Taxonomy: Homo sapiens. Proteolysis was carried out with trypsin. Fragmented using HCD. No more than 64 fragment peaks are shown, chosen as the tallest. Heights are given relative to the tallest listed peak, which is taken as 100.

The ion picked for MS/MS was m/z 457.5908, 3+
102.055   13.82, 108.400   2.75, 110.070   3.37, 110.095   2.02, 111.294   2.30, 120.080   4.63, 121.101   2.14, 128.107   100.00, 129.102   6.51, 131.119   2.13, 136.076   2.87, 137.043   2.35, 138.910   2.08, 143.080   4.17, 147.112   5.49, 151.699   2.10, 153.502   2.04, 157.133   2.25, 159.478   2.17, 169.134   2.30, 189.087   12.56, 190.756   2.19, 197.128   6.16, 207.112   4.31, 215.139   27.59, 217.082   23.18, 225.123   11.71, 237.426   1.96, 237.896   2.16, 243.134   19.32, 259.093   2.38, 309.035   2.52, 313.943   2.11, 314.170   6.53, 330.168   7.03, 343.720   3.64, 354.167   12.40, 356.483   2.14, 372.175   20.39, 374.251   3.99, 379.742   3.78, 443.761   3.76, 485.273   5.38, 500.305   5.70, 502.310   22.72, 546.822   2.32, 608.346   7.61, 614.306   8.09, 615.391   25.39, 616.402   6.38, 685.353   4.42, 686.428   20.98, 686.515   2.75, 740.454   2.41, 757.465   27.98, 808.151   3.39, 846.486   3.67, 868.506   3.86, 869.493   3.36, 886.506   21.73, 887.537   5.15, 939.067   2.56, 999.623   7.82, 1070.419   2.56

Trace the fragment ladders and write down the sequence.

For the precursor at m/z 457.5908 in charge state 3+, the neutral mass is 1369.751 Da.

y series | from C-terminus | start H2O + H+ (19.018):
y1 147.112: +128.094 = K
y3 374.251: +227.139 = tentatively A + R, or L/I + N, or Q + V, order unknown
y4 502.310: +128.059 = Q
y5 615.391: +113.081 = L/I
y6 686.428: +71.037 = A
y7 757.465: +71.037 = A
y8 886.506: +129.041 = E
What is left from the last y ion to MH+: 484.25 = an unresolved gap

With a proton (1.007) as the starting point, the b ladder from the N-terminus reads:
b2 243.134: +242.127 = tentatively E + L/I, or K + N, order unknown
b3 372.175: +129.041 = E
b5 614.306: +242.131 = tentatively E + L/I, or K + N, order unknown
b6 685.353: +71.047 = A

Given the precursor mass, the b ion at 372.175 and the y ion at 886.506 break bonds that are 113.08 apart: L/I

Together the steps give {242.127}ELEAALQ{227.139}K, with each open stretch written as its mass. L stands for leucine or isoleucine, which have the same mass.

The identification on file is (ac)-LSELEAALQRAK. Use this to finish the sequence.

242.127: (ac)-LS, 242.127 by calculation
227.139: RA, 227.138 by calculation
The whole peptide comes to 1369.757 Da, against 1369.751 measured.

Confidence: 99%
Marked peaks: [(102.055, "immonium E"), (128.107, "a1"), (129.102, "y1-H2O"), (143.080, "internal-AA"), (147.112, "y1"), (189.087, "internal-SE-CO"), (215.139, "a2"), (217.082, "internal-SE"), (225.123, "b2-H2O"), (243.134, "b2"), (314.170, "internal-LEA"), (330.168, "internal-SEL"), (343.720, "y6++"), (354.167, "b3-H2O"), (372.175, "b3"), (374.251, "y3"), (443.761, "y8++"), (485.273, "y4-NH3"), (500.305, "y9++"), (502.310, "y4"), (608.346, "y11++"), (614.306, "b5"), (615.391, "y5"), (685.353, "b6"), (686.428, "y6"), (740.454, "y7-NH3"), (757.465, "y7"), (868.506, "y8-H2O"), (869.493, "y8-NH3"), (886.506, "y8")]